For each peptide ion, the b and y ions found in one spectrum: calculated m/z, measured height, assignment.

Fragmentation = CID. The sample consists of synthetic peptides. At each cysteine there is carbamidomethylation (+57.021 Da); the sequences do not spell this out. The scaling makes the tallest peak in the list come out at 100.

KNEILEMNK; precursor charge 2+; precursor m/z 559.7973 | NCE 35
[243.145, 4] = b2
[261.156, 100] = y2
[317.665, 2] = y5(2+)
[364.203, 1] = b6(2+)
[372.188, 2] = b3
[374.207, 51] = y6(2+)
[429.723, 10] = b7(2+)
[438.728, 3] = y7(2+)
[485.272, 11] = b4
[495.750, 5] = y8(2+)
[521.239, 7] = y4
[598.356, 7] = b5
[634.323, 2] = y5
[727.398, 7] = b6
[747.407, 9] = y6
[858.439, 56] = b7
[876.450, 4] = y7
[972.482, 5] = b8
[990.492, 3] = y8

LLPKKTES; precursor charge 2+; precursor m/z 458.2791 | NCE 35
[227.175, 13] = b2
[336.140, 5] = y3
[345.195, 100] = y6(2+)
[401.737, 5] = y7(2+)
[452.323, 5] = b4
[580.418, 1] = b5
[592.330, 2] = y5
[689.383, 66] = y6

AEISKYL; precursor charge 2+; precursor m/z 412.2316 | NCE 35
[132.102, 3] = y1
[201.087, 50] = b2
[295.165, 3] = y2
[312.192, 6] = y5(2+)
[314.171, 12] = b3
[346.684, 3] = b6(2+)
[376.713, 2] = y6(2+)
[401.203, 2] = b4
[423.260, 3] = y3
[510.292, 39] = y4
[529.298, 2] = b5
[623.376, 100] = y5
[692.361, 10] = b6

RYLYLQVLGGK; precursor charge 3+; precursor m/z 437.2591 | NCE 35
[147.113, 3] = y1
[187.624, 1] = y4(2+)
[204.134, 3] = y2
[217.132, 10] = b3(2+)
[237.158, 7] = y5(2+)
[261.156, 47] = y3
[298.663, 6] = b4(2+)
[301.187, 27] = y6(2+)
[320.172, 2] = b2
[355.205, 69] = b5(2+)
[357.729, 24] = y7(2+)
[374.240, 55] = y4
[419.235, 76] = b6(2+)
[433.256, 2] = b3
[468.769, 100] = b7(2+)
[473.308, 75] = y5
[495.803, 2] = y9(2+)
[525.311, 47] = b8(2+)
[553.821, 11] = b9(2+)
[582.332, 6] = b10(2+)
[596.319, 68] = b4
[601.367, 60] = y6
[709.403, 23] = b5
[714.451, 5] = y7
[837.462, 14] = b6
[936.530, 8] = b7

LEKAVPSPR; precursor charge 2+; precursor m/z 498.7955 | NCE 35
[175.119, 4] = y1
[243.134, 5] = b2
[272.172, 26] = y2
[359.204, 3] = y3
[371.229, 8] = b3
[377.732, 66] = y7(2+)
[411.740, 2] = b8(2+)
[442.266, 31] = b4
[456.257, 100] = y4
[541.334, 42] = b5
[555.325, 38] = y5
[626.362, 59] = y6
[638.387, 3] = b6
[725.419, 2] = b7
[754.457, 16] = y7
[822.472, 1] = b8

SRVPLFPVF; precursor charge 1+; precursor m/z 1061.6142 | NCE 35
[343.209, 9] = b3
[362.207, 22] = y3
[440.262, 5] = b4
[509.276, 19] = y4
[553.346, 20] = b5
[622.360, 2] = y5
[700.414, 50] = b6
[719.413, 26] = y6
[797.467, 8] = b7
[818.481, 15] = y7
[896.535, 100] = b8
[974.582, 5] = y8

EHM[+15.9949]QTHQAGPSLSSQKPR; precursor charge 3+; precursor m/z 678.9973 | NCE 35
[267.109, 10] = b2
[272.172, 10] = y2
[351.698, 2] = y6(2+)
[400.267, 12] = y3
[408.240, 4] = y7(2+)
[414.144, 10] = b3
[454.688, 10] = b7(2+)
[490.206, 20] = b8(2+)
[500.283, 41] = y9(2+)
[518.717, 2] = b9(2+)
[528.325, 20] = y4
[542.203, 4] = b4
[564.312, 27] = y11(2+)
[610.759, 14] = b11(2+)
[615.357, 31] = y5
[628.341, 8] = y12(2+)
[643.250, 20] = b5
[667.301, 100] = b12(2+)
[696.871, 31] = y13(2+)
[702.389, 37] = y6
[710.817, 6] = b13(2+)
[747.395, 14] = y14(2+)
[754.333, 4] = b14(2+)
[780.309, 2] = b6
[811.424, 20] = y15(2+)
[815.473, 18] = y7
[884.942, 43] = y16(2+)
[902.505, 4] = y8
[908.368, 8] = b7
[930.937, 4] = b17(2+)
[979.405, 4] = b8
[999.558, 14] = y9
[1036.427, 2] = b9
[1056.580, 12] = y10
[1127.617, 6] = y11

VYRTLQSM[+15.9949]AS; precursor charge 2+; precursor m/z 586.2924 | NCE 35
[177.087, 1] = y2
[263.139, 2] = b2
[324.122, 5] = y3
[381.219, 2] = b6(2+)
[411.154, 18] = y4
[419.240, 23] = b3
[424.735, 3] = b7(2+)
[455.227, 3] = y8(2+)
[498.253, 23] = b8(2+)
[520.288, 32] = b4
[533.771, 100] = b9(2+)
[536.758, 6] = y9(2+)
[539.213, 8] = y5
[633.372, 15] = b5
[652.297, 3] = y6
[753.345, 18] = y7
[761.430, 63] = b6
[848.462, 8] = b7
[909.446, 8] = y8
[995.498, 14] = b8

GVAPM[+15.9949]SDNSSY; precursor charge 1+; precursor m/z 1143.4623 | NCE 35
[674.281, 4] = b7
[788.324, 4] = b8
[875.356, 7] = b9
[916.335, 100] = y8
[962.388, 10] = b10
[987.372, 41] = y9

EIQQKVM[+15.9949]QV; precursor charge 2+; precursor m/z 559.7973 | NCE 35
[243.134, 7] = b2
[246.145, 42] = y2
[371.193, 11] = b3
[374.705, 4] = y6(2+)
[393.180, 67] = y3
[437.229, 11] = b7(2+)
[438.734, 100] = y7(2+)
[492.249, 69] = y4
[495.276, 7] = y8(2+)
[499.251, 9] = b4
[501.258, 58] = b8(2+)
[620.344, 53] = y5
[627.346, 9] = b5
[726.414, 22] = b6
[748.402, 53] = y6
[873.450, 38] = b7
[876.461, 20] = y7

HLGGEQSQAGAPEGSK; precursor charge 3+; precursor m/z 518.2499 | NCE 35
[259.134, 3] = y5(2+)
[291.166, 3] = y3
[294.653, 1] = y6(2+)
[311.651, 3] = b6(2+)
[355.167, 10] = b7(2+)
[358.682, 9] = y8(2+)
[419.196, 17] = b8(2+)
[422.712, 8] = y9(2+)
[454.715, 100] = b9(2+)
[466.228, 6] = y10(2+)
[483.225, 13] = b10(2+)
[494.236, 3] = b5
[588.299, 8] = y6
[622.294, 10] = b6
[623.289, 3] = y13(2+)
[631.792, 3] = b13(2+)
[645.320, 64] = y7
[660.302, 1] = b14(2+)
[703.818, 3] = b15(2+)
[709.326, 4] = b7
[716.357, 28] = y8
[837.385, 6] = b8
[844.416, 3] = y9

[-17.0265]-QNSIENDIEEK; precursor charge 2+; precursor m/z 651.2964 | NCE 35
[226.082, 2] = b2
[276.155, 11] = y2
[313.114, 8] = b3
[374.180, 1] = y6(2+)
[405.198, 31] = y3
[426.198, 44] = b4
[495.243, 3] = y8(2+)
[518.282, 8] = y4
[538.759, 15] = y9(2+)
[555.241, 25] = b5
[595.780, 2] = y10(2+)
[633.309, 40] = y5
[669.284, 4] = b6
[747.352, 60] = y6
[784.311, 13] = b7
[876.395, 100] = y7
[897.395, 30] = b8
[989.479, 6] = y8
[1026.438, 14] = b9
[1155.480, 11] = b10

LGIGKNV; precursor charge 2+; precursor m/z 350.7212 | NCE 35
[118.086, 5] = y1
[171.113, 38] = b2
[232.129, 3] = y2
[265.668, 47] = y5(2+)
[284.197, 21] = b3
[292.182, 2] = b6(2+)
[294.179, 3] = y6(2+)
[341.218, 33] = b4
[360.224, 4] = y3
[417.246, 100] = y4
[469.313, 6] = b5
[530.330, 80] = y5
[583.356, 12] = b6
[587.351, 60] = y6